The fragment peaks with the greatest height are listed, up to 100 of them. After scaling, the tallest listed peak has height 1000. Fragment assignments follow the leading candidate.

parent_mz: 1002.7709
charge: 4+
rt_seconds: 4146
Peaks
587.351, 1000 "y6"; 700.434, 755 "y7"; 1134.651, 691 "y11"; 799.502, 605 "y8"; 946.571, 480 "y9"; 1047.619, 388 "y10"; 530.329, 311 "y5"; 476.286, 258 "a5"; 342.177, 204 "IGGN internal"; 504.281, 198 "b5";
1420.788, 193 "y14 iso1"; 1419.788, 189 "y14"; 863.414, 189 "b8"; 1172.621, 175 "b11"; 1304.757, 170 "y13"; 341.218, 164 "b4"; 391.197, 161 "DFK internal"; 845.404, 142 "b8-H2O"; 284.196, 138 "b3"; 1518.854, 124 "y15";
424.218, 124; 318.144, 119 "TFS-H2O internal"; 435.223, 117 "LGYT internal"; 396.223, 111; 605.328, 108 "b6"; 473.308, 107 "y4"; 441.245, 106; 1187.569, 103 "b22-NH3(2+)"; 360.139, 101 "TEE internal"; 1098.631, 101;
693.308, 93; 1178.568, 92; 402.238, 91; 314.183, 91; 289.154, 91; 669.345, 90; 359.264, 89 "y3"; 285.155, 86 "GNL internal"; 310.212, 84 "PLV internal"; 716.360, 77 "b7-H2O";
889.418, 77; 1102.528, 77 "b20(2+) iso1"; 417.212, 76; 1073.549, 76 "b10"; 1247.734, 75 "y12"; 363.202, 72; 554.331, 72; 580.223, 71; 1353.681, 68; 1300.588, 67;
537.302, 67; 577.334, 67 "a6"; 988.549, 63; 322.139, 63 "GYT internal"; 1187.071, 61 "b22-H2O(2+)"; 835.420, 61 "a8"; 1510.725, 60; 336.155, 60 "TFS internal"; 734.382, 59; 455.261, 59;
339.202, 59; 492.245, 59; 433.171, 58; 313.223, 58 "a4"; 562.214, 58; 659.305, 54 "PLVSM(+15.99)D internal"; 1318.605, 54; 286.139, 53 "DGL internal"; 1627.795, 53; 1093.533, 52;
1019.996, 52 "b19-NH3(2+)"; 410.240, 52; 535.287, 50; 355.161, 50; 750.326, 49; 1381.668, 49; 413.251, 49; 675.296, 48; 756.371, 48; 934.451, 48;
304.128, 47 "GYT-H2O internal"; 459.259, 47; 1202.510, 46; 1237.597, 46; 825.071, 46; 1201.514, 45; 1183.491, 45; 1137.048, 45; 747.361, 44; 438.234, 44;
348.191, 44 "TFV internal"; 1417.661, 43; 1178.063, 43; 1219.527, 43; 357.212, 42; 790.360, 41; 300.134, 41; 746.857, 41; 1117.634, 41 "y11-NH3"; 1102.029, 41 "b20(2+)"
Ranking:
1) GILGYTEEPLVSM(+15.99)DFKGTTFSTVVDGLSTFVIGGNLVK (almost certain, 99%)
Modified residues: oxidation on M13 | Calculated mass: 4007.0489 Da | Precursor mass error: +1.4 ppm | Explained intensity: 72% | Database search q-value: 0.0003 | Species: Coprothermobacter proteolyticus | Measured neutral mass: 4007.054 Da | Order not shown by the fragments: G1-L3, P9-L10, S12-F20, S21-V23, L36-K38

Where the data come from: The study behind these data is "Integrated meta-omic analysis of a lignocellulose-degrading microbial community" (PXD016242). Sample conditions: organism: SEM1b microbial consortium (Ruminiclostridium thermocellum, Coprothermobacter proteolyticus, Methanothermobacter thermautotrophicus and others); material: cells from culture; medium: spruce cellulose medium; time: 13 h. Digestion protease: trypsin. Instrument = Q Exactive; fragmentation = HCD.